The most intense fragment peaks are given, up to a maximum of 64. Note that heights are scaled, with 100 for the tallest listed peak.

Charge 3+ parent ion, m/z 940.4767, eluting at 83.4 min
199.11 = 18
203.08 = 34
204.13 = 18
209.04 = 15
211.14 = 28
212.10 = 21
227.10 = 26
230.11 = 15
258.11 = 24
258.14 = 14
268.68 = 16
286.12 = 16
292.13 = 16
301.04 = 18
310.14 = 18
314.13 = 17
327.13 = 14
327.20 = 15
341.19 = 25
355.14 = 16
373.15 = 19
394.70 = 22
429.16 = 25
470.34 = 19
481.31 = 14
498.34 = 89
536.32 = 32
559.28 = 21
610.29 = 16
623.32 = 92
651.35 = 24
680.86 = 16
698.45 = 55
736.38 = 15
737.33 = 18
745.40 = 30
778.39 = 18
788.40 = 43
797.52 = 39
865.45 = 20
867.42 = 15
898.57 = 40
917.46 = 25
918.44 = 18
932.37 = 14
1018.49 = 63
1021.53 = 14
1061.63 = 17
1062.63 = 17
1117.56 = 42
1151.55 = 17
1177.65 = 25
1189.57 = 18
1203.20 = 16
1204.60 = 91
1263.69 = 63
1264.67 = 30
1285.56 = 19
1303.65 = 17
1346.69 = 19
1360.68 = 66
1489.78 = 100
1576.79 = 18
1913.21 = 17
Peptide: KFYQGPGPLEAASLGVSVTEHDVVYR, probability 90%
Mods: none
Elemental formula: C128H195N33O39
Calculated monoisotopic mass: 2818.4290 Da
Matched intensity: 32%
Cleavages seen: 11 of 25
Measured neutral mass: 2818.408 Da
Ions assigned: 212.10 (int GPG), 230.11 (int AAS), 258.14 (int SLG), 394.70 (y6++), 536.32 (y4), 559.28 (b10++), 651.35 (y5), 680.86 (y12++), 778.39 (b7), 788.40 (y6), 917.46 (y7), 1018.49 (y8), 1021.53 (y19++), 1117.56 (b10), 1204.60 (y10), 1303.65 (y11), 1346.69 (b13), 1360.68 (y12)

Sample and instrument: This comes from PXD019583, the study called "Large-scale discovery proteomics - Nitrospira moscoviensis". Sample source (organism): Nitrospira moscoviensis. Experimental condition: run type: fraction series; strain: M-1; genome: NZ_CP011801.1; material: cells; medium: NOB mineral salts medium with nitrite; setting: membrane bioreactor, steady state; extract: soluble protein fraction, high pH reversed-phase fractionated; fraction: high pH fraction 6. The peptides result from digestion with trypsin. Spectrometer: Q Exactive.